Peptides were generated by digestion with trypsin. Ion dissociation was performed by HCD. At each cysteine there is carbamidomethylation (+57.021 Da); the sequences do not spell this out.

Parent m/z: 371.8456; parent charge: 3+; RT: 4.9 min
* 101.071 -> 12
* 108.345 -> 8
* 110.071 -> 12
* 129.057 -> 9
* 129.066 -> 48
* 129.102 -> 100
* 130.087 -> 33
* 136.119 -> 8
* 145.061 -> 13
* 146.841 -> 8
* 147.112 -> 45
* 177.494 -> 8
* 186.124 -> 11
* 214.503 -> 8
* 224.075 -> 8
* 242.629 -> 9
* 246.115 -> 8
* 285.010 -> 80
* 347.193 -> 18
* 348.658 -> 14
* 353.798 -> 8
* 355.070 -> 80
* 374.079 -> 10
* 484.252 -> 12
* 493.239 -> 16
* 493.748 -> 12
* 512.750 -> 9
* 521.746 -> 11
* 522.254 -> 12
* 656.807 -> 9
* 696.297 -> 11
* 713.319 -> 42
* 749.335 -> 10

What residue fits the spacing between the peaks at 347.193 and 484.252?
A residue mass of 137.059, that of histidine (H), matches the observed gap of 137.059.

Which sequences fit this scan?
{"AGSGKNDHAEK": "very strong, 99%"}

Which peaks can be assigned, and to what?
147.112,y1+
347.193,y3+
484.252,y4+
242.629,y4++
713.319,y6+
493.239,y9++
521.746,y10++
129.066,b2+
129.102,y1-H2O+
130.087,y1-NH3+
696.297,y6-NH3+
749.335,b8-H2O+
101.071,a2+
145.061,internal GS
186.124,internal GK
110.071,Imm-H

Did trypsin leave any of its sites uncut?
1 missed, following K5.

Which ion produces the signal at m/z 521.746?
Ion: y10++. m/z: 521.746. Corresponds to the last 10 residues (GSGKNDHAEK), charge 2+.